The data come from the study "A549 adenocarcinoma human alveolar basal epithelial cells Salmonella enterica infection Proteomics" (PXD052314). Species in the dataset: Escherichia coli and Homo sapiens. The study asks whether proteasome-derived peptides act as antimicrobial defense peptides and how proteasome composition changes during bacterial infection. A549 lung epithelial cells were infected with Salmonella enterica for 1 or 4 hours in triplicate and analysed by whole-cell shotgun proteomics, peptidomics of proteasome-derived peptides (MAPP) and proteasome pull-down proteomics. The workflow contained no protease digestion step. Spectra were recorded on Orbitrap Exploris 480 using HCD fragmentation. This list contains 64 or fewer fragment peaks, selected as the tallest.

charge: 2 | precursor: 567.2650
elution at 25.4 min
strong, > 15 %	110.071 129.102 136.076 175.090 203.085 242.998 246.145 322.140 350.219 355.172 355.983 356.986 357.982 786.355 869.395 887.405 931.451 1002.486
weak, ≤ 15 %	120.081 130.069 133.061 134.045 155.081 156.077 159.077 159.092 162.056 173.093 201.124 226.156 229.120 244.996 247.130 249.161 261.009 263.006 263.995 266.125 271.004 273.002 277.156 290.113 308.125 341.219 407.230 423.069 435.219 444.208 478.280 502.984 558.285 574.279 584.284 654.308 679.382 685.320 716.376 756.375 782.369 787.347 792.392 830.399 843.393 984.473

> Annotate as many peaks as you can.
- y1, 134.045
- y2, 247.130
- y7, 830.399
- y8, 931.451
- y9, 1002.486
- b2, 203.085
- b5, 574.279
- b7, 786.355
- b8, 887.405
- b8++, 444.208
- y2-H2O, 229.120
- y9-H2O, 984.473
- b6-NH3, 654.308
- b8-H2O, 869.395
- a2, 175.090

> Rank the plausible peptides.
MATNRPDTLD
How sure: almost certain, 99%

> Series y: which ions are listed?
y1, y2, y7, y8 and y9.

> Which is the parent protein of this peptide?
26S proteasome regulatory subunit 10B (PSMC6, P62333, Homo sapiens), residues 277 to 286 (not unique: other genes encoding it, 1).

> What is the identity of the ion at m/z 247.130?
Ion: y2. m/z: 247.130. Corresponds to the last 2 residues (LD), charge 1+.